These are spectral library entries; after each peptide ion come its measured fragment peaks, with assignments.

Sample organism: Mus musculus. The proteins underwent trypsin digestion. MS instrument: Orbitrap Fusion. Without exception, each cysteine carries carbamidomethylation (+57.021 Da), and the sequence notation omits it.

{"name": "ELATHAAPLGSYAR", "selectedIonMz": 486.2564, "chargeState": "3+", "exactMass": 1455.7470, "mz_array": [529.289, 442.241, 553.273, 676.339, 175.119, 746.380, 605.301, 199.180, 143.118, 666.357, 618.321, 136.075, 763.407, 129.102, 534.268, 644.318, 661.367, 120.081, 183.148, 535.265, 370.254, 796.405, 390.209, 859.450, 503.293, 364.687, 496.250, 783.398, 283.143, 725.375, 246.155, 787.395, 349.193, 215.139, 768.409, 381.190, 211.143, 197.127, 713.408, 694.343, 477.253, 158.093, 401.222, 409.221, 623.313, 173.473, 310.151, 171.113, 345.223, 392.197, 648.354, 729.356, 229.129, 745.405, 159.092, 819.981, 512.269, 468.246, 1286.197, 630.852, 616.331, 463.224, 697.393, 207.377], "intensity_array": [100, 69, 61, 44, 37, 29, 23, 18, 18, 17, 16, 15, 15, 13, 12, 12, 12, 11, 11, 10, 10, 10, 10, 10, 9, 9, 9, 9, 8, 8, 8, 8, 7, 7, 7, 7, 7, 6, 6, 6, 6, 6, 6, 6, 6, 6, 6, 6, 6, 6, 6, 5, 5, 5, 5, 5, 5, 5, 5, 5, 4, 4, 4, 4], "ion": ["", "", "y5", "b7-H2O", "y1", "y7-NH3", "b6-H2O", "", "", "y6", "", "immonium Y", "y7", "", "b5-H2O", "", "", "", "int(PL-CO)", "y5-H2O", "", "", "", "", "", "", "y4", "", "", "", "y2", "", "", "a2", "", "int(ATHA)", "int(PL)", "", "", "b7", "", "y1-NH3", "", "y3", "b6", "", "int(ATH)", "", "", "y3-NH3", "y6-H2O", "", "y2-NH3", "y7-H2O", "", "", "", "", "", "", "", "", "", ""]}
Match confidence: very high

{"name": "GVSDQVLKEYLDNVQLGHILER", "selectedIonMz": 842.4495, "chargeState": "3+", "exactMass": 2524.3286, "mz_array": [724.410, 965.552, 837.492, 129.102, 530.329, 667.386, 417.246, 175.119, 971.529, 970.546, 1186.124, 331.125, 157.097, 948.534, 1064.609, 474.772, 971.030, 975.527, 913.999, 136.076, 343.161, 474.275, 430.193, 1293.684, 956.499, 647.352, 334.198, 1178.660, 1348.685, 1119.568, 586.282, 304.160, 1347.678, 568.271, 1185.124, 790.416, 1103.560, 780.894, 532.815, 785.419, 781.908, 1142.614, 362.708, 359.158, 543.280, 487.216, 569.262, 244.129, 947.529, 850.441, 762.402, 649.321, 905.487, 763.370, 674.340, 1462.731, 1177.118, 791.432, 820.448, 1012.557, 876.442, 186.124, 836.448, 1461.702], "intensity_array": [100, 76, 75, 41, 26, 24, 23, 23, 20, 19, 18, 18, 17, 17, 17, 15, 14, 14, 14, 14, 14, 13, 13, 13, 12, 10, 10, 10, 10, 10, 10, 9, 9, 8, 8, 8, 8, 8, 8, 8, 8, 7, 7, 7, 7, 7, 7, 7, 7, 7, 7, 7, 6, 6, 6, 6, 6, 6, 6, 6, 6, 6, 6, 6], "ion": ["y6", "y8", "y7", "a2", "y4", "y5", "y3", "y1", "", "y16++", "", "int(SDQ)", "b2", "y8-NH3", "y9", "y8-NH3++", "", "", "y15++", "immonium Y", "int(DQV)", "y8-H2O++", "int(VSDQ)", "y11", "b9", "y11++", "y5++", "y10", "b12 isotope", "b10", "b6", "y2", "b12", "b6-H2O", "y20++", "y20+++", "", "b14++", "y9++", "y13++", "", "", "y6++", "b4", "", "b5", "b6-NH3", "b3", "y8-H2O", "", "", "", "y15-NH3++", "", "b12++", "", "", "", "", "", "", "", "parent-H2O+++", "b13"]}
Match confidence: very high